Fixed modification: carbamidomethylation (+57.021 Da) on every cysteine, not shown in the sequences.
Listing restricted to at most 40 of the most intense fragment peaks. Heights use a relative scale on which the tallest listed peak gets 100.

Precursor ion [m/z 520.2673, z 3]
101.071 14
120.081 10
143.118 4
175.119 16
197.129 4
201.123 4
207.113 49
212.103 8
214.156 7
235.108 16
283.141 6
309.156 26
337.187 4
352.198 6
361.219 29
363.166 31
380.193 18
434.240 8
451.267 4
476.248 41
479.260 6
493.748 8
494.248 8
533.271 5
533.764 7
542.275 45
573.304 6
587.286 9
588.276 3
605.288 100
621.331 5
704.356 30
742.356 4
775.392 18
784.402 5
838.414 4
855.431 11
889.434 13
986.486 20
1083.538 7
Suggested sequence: SFQLPPNAVEDSVR
Confidence in the match: secure
PTMs: none | Precursor mass error: +0.9 ppm | Backbone bonds with an ion: 11 of 13 | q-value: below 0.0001 | Observed mass: 1557.780 Da | Stretches of unproven order: S1-F2, S12-V13
Assignments:
- 101.071: Imm-Q
- 120.081: Imm-F
- 175.119: y_1
- 207.113: a_2
- 212.103: int PN
- 235.108: b_2
- 283.141: int PNA
- 309.156: int PPN
- 361.219: y_3
- 363.166: b_3
- 380.193: int PPNA
- 476.248: b_4
- 479.260: int PPNAV
- 493.748: y_9++
- 494.248: y_9++ M+1
- 533.271: y_10-H2O++
- 533.764: y_10-NH3++
- 542.275: y_10++
- 573.304: b_5
- 587.286: y_5-H2O
- 605.288: y_5
- 704.356: y_6
- 775.392: y_7
- 784.402: b_7
- 838.414: b_8-NH3
- 855.431: b_8
- 889.434: y_8
- 986.486: y_9
- 1083.538: b_10

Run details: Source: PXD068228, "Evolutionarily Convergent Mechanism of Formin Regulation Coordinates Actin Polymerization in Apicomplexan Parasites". The origin of the sample is Toxoplasma gondii ME49. Experimental condition: strain: ME49; extract: in-gel tryptic digest. Proteolysis: trypsin. Spectrometer: Orbitrap Eclipse.